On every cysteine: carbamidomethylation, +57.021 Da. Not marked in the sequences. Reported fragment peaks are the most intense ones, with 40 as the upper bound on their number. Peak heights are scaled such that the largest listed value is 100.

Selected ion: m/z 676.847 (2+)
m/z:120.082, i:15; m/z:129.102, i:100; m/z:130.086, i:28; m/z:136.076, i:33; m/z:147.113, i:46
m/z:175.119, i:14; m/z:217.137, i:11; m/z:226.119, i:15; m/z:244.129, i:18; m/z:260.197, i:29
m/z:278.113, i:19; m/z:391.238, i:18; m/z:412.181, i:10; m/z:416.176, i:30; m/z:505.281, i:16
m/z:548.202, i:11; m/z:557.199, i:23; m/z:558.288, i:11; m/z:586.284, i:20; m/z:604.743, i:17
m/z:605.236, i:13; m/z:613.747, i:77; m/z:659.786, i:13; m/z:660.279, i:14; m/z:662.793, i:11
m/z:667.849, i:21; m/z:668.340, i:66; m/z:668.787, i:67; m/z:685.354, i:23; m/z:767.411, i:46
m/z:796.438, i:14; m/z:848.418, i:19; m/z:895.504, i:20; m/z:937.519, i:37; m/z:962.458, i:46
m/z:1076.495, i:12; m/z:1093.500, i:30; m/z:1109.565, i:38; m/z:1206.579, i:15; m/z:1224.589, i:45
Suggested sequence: KDGN[Deamidated]GIVYNMLK (99%)
Modified residues: deamidation on N4
Monoisotopic mass: 1351.6806 Da
Explained intensity: 69%
Observed mass: 1351.679 Da
Fragment assignments: 129.102 y1-H2O, 130.086 y1-NH3, 136.076 imm. Y, 147.113 y1, 226.119 b2-H2O, 244.129 b2, 260.197 y2, 278.113 int YN, 391.238 y3, 416.176 b4, 505.281 y4, 558.288 a6, 586.284 b6, 667.849 parent-H2O²⁺, 668.340 y5, 685.354 b7, 767.411 y6, 848.418 b8, 937.519 y8, 962.458 b9, 1093.500 b10, 1109.565 y10, 1206.579 b11, 1224.589 y11

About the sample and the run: Sampled organism(s): Homo sapiens. Enzyme: trypsin. Fragmented by HCD.